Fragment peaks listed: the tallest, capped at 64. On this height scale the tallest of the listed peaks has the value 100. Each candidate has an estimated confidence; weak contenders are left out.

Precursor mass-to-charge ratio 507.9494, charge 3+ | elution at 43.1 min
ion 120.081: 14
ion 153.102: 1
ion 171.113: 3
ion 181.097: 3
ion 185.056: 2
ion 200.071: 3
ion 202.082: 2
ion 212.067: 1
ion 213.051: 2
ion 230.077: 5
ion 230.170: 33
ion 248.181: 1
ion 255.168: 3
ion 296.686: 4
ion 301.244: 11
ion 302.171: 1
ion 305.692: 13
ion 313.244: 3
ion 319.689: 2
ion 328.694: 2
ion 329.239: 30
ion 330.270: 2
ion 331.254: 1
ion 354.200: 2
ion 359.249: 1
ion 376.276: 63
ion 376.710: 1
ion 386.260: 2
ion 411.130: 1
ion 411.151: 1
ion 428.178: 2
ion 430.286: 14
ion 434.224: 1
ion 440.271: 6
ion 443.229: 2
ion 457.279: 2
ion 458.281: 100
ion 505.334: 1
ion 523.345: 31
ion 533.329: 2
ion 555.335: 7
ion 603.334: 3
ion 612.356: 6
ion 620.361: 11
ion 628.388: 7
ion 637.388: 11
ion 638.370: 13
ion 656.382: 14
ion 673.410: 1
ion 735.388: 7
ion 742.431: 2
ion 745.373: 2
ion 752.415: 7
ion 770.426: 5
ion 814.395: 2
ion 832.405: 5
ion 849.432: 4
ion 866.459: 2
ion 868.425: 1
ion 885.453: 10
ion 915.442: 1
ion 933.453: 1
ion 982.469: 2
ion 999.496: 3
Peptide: [TMT6plex]-VEPTNDNFK[TMT6plex]
Estimated probability: 0.99
PTMs: a TMT 6/10/11-plex tag on the N-terminus and a TMT 6/10/11-plex tag on K9 | Molecular formula: C62[13C]8H110N14[15N]2O21 | Theoretical neutral mass: 1520.8241 Da | Precursor mass error: +1.5 ppm | Intensity explained: 84% | Cleavages seen: 8 of 8 | Protein match: Terribly reduced optic lobes, isoform BD (trol, A0ACD4DAU3) | Location: 284-292 | Species: Drosophila melanogaster | Observed mass: 1520.826 Da | Order not shown by the fragments: none
Peaks accounted for:
- 120.081: imm. F
- 202.082: internal-ND-CO
- 230.077: internal-ND
- 230.170: tag ion
- 301.244: a(1)
- 329.239: b(1)
- 359.249: y(1)-NH3
- 376.276: y(1)
- 376.710: y(4)++
- 428.178: internal-PTND
- 430.286: a(2)
- 440.271: b(2)-H2O
- 458.281: b(2)
- 505.334: y(2)-H2O
- 523.345: y(2)
- 555.335: b(3)
- 620.361: y(3)-NH3
- 628.388: a(4)
- 637.388: y(3)
- 638.370: b(4)-H2O
- 656.382: b(4)
- 735.388: y(4)-NH3
- 742.431: a(5)
- 752.415: y(4)
- 770.426: b(5)
- 849.432: y(5)-NH3
- 866.459: y(5)
- 868.425: b(6)-NH3
- 885.453: b(6)
- 982.469: b(7)-NH3
- 999.496: b(7)

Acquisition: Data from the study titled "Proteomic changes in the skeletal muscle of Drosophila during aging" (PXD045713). The material is from Drosophila melanogaster. Sample conditions: run type: fraction series; strain: w1118; material: thorax (skeletal muscle), male; mixed conditions: age 1 week and 8 weeks; fraction: 10. Proteolysis: trypsin. The instrument was Orbitrap Fusion, and the fragmentation method was HCD.